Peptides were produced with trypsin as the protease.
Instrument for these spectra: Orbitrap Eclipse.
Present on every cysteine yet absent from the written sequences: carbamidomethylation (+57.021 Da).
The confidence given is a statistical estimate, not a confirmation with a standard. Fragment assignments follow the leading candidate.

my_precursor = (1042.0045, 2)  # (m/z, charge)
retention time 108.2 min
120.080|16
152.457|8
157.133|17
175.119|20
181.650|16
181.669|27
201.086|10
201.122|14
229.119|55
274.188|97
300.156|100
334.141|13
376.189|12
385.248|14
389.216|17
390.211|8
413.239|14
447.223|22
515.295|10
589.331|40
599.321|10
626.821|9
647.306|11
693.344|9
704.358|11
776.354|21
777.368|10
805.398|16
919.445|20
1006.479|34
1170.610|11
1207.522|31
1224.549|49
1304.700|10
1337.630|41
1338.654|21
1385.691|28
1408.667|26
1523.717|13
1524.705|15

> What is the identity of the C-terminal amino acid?
The residue is arginine (R).

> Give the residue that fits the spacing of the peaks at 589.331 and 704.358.
For a gap of 115.027, the match is aspartate (D), with residue mass 115.027.

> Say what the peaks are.
y1 +R: 175.119
y2 +V: 274.188
y3 +D: 389.216
y5 +SI: 589.331
y6 +D: 704.358
y7 +T: 805.398
y8 +N: 919.445
y9 +S: 1006.479
y10 +W[Dioxidation]: 1224.549
y11 +L: 1337.630
y12 +A: 1408.667
b2 +VE: 229.119
b3 +A: 300.156
b4 +L: 413.239
y10-NH3: 1207.522
a2: 201.122
internal-EA: 201.086
internal-FDA: 334.141
internal-LFD: 376.189
internal-ALFD: 447.223
F immonium: 120.080

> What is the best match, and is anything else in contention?
VEALFDALW[Dioxidation]SNTDSIDVR
Probability: 0.90

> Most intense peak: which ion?
At m/z 300.156: b3, corresponding to the first 3 residues (VEA), charge 1+.

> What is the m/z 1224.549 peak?
The ion y10 accounts for m/z 1224.549: the last 10 residues (WSNTDSIDVR), charge 1+.

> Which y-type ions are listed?
y1, y2, y3, y5, y6, y7, y8, y9, y10, y11 and y12.

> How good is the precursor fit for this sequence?
The theoretical value, m/z 1042.0026, yields a relative error of +1.9 ppm.